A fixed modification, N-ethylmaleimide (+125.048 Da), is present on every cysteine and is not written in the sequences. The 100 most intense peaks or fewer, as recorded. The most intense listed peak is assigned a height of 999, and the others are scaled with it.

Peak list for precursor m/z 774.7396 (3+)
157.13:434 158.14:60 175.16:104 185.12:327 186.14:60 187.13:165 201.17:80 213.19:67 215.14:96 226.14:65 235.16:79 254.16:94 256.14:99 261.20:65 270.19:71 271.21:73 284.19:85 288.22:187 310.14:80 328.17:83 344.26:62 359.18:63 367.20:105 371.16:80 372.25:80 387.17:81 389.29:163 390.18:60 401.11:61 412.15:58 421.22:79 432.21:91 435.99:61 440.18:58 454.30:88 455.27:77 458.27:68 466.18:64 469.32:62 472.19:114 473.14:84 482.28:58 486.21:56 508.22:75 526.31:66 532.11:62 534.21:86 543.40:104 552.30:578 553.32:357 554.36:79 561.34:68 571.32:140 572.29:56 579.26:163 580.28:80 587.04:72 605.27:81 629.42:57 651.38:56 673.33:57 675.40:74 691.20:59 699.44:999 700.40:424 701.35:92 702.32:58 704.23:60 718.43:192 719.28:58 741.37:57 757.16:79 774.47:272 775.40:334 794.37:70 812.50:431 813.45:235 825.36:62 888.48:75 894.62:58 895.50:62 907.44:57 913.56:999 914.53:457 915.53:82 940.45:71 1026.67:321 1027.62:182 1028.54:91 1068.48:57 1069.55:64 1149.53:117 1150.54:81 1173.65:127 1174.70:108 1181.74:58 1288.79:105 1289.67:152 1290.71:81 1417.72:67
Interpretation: ALADTVFSTQDFLTLFYTLR
P(correct): 0.99
Modified residues: none | Calculated mass: 2321.1943 Da | Precursor error: +1.1 ppm | Bond coverage: 16 of 19 | From protein: Sigma non-opioid intracellular receptor 1 (SIGMAR1, Q99720) | Measured neutral mass: 2321.197 Da | Order not shown by the fragments: A1-L2, S8-Q10
Peaks accounted for: y1 (175.16), y2 (288.22), y3 (389.29), y4 (552.30), y5 (699.44), y6 (812.50), y7 (913.56), y8 (1026.67), y9 (1173.65), y10 (1288.79), y18^2 (1069.55), b2 (185.12), b3 (256.14), b4 (371.16), b5 (472.19), b6 (571.32), b7 (718.43), b11 (1149.53), y2-H2O (270.19), y2-NH3 (271.21), y3-NH3 (372.25), y7-H2O (895.50), b5-H2O (454.30), b9-H2O (888.48), a2 or y1-H2O (157.13), y3 iso1 (390.18), b6 iso1 (572.29), y5 iso1 (700.40), b7 iso1 (719.28), y6 iso1 (813.45), y7 iso1 (914.53), y8 iso1 (1027.62), b11 iso1 (1150.54), y9 iso1 (1174.70)

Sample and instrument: Organisms in this study: Homo sapiens and Mus musculus. Experimental condition: extract: in-gel tryptic digest. The digest was prepared with trypsin. MS instrument: Orbitrap Fusion Lumos | fragmentation: HCD. Fragment tolerance: 0.5 m/z.